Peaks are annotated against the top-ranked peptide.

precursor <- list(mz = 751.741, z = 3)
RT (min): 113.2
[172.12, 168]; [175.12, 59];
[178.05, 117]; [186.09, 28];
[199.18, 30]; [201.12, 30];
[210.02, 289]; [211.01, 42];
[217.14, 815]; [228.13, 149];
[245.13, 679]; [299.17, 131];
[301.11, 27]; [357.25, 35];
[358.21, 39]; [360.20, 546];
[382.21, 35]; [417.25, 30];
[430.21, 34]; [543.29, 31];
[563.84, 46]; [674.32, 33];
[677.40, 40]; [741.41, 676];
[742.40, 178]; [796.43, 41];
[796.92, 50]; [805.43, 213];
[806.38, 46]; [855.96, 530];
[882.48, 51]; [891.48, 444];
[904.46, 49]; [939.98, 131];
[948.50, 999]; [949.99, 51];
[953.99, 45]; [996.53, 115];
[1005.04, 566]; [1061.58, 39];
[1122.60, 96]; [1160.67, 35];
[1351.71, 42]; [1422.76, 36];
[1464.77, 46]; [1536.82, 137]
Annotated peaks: 175.12 is y1 | 186.09 is internal NA | 217.14 is a2 | 228.13 is internal IN | 245.13 is b2 | 299.17 is internal INA | 301.11 is internal DGQ | 358.21 is b3 | 360.20 is y3 | 543.29 is b5 | 563.84 is y10(2+) | 741.41 is y13(2+) | 796.43 is y14-H2O(2+) | 796.92 is y14-NH3(2+) | 805.43 is y14(2+) | 855.96 is y15(2+) | 882.48 is y16-H2O(2+) | 891.48 is y16(2+) | 939.98 is y17-NH3(2+) | 948.50 is y17(2+) | 996.53 is y18-NH3(2+) | 1005.04 is y18(2+) | 1061.58 is y19(2+) | 1464.77 is y13-NH3
Candidates, best first:
1) MLINATQPEELRVALVDGQR, probability 99%
Modifications: none | Calculated monoisotopic mass: 2252.1947 Da | Intensity explained: 80% | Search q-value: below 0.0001 | Source protein: Ribonuclease E (rne, Q9HZM8) | Species: Pseudomonas aeruginosa

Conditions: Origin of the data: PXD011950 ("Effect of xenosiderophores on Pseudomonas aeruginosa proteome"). The analysed material came from Pseudomonas aeruginosa PAO1. Protease: trypsin. MS/MS acquired on Q Exactive.